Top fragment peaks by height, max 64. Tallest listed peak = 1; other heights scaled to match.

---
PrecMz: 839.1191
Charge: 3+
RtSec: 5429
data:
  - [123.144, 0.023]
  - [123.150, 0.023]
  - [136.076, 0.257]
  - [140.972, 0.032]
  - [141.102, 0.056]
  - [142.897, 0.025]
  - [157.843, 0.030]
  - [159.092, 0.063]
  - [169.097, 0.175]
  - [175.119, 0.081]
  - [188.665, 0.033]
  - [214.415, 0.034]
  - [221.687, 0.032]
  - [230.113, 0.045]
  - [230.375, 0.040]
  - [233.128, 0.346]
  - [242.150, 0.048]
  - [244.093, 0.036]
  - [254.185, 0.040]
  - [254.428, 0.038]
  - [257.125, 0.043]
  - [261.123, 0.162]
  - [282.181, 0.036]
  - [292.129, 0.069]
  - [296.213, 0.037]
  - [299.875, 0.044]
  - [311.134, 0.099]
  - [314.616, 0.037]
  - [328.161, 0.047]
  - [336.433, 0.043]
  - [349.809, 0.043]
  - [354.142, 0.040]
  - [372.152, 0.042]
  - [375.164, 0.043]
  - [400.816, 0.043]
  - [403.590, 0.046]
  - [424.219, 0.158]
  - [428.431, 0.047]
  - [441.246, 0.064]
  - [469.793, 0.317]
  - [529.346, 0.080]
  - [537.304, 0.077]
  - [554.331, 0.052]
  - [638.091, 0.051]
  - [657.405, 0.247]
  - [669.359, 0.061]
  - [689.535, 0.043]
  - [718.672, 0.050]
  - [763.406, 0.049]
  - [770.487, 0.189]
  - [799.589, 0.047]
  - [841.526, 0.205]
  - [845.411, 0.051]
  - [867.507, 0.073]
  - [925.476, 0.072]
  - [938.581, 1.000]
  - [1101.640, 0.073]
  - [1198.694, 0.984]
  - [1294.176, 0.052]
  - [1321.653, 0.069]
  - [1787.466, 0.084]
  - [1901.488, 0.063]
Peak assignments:
- 175.119: y1+ +R
- 529.346: y5+
- 657.405: y7+ +GA
- 770.487: y8+ +L
- 841.526: y9+ +A
- 938.581: y10+ +P
- 469.793: y10++
- 1101.640: y11+ +Y
- 1198.694: y12+ +P
- 328.161: b3+ +QAQ
- 441.246: b4+ +L
- 554.331: b5+ +L
- 669.359: b6+ +D
- 925.476: b8+ +QQ
- 311.134: b3-NH3+
- 424.219: b4-NH3+
- 537.304: b5-NH3+
- 141.102: internal PA-CO
- 169.097: internal PA
- 230.113: internal GAT
- 233.128: internal PY-CO
- 242.150: internal QL
- 244.093: internal DQ
- 257.125: internal QQ
- 261.123: internal PY
- 282.181: internal PAL
- 292.129: internal QY
- 372.152: internal DQQ
- 136.076: immonium Y
Sequence: QAQLLDQQYGATPYPALGALVAAR
Confidence: very high, 99%
PTMs: none | Chemical formula: C113H179N31O34 | Calculated mass: 2514.3231 Da | Mass error: +4.9 ppm | Intensity explained: 78% | Neutral mass: 2514.335 Da

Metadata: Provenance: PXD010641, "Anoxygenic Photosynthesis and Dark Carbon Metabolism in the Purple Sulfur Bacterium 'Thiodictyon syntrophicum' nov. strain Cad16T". The material is from Candidatus Thiodictyon syntrophicum str. Cad16. Recorded for this sample: strain: Cad16T; genome: GCA_002813775.1; material: cells from in situ dialysis bag culture; medium: autotrophic Pfennig's medium II; setting: Lake Cadagno chemocline, in situ. The proteins underwent trypsin digestion. Fragmentation was carried out by HCD, with Q Exactive as the instrument.